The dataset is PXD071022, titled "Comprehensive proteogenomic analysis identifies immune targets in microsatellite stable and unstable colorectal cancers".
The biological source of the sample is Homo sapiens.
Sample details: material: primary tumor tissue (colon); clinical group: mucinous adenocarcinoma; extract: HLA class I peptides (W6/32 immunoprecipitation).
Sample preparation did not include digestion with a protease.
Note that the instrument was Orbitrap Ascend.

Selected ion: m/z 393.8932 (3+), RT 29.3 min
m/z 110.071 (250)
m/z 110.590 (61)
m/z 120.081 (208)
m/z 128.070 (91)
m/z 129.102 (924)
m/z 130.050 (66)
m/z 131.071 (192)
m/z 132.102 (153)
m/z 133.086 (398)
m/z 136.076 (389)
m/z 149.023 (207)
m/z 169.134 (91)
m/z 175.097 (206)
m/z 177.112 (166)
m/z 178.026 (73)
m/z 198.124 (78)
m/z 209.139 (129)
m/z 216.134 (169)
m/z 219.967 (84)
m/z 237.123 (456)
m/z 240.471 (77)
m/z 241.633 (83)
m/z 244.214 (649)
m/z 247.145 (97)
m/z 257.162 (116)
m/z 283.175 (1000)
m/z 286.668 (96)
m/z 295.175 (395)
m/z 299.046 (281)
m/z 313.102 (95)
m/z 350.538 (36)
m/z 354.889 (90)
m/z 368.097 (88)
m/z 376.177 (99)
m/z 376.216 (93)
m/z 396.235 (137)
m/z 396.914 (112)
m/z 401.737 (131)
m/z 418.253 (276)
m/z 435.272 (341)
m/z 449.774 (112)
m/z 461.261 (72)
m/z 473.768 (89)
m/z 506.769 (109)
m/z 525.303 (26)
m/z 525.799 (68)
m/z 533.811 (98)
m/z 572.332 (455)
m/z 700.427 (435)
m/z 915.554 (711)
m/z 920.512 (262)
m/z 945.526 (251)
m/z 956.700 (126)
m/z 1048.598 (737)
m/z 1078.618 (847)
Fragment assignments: 1078.618 y8, 915.554 y7, 237.123 a2, 572.332 y4, 700.427 y5, 136.076 imm(Y), 435.272 y3, 110.071 imm(H), 120.081 imm(F), 132.102 y1, 286.668 y4 2+
Interpretation: TYSKKHFRI, probability 0.99
Modifications: none
Explained intensity: 33%
Protein: Serine/threonine-protein kinase Chk2 (CHEK2, O96017)
Protein's organism: Homo sapiens
Observed mass: 1178.658 Da
Order taken from the database: S3-K4, F7-R8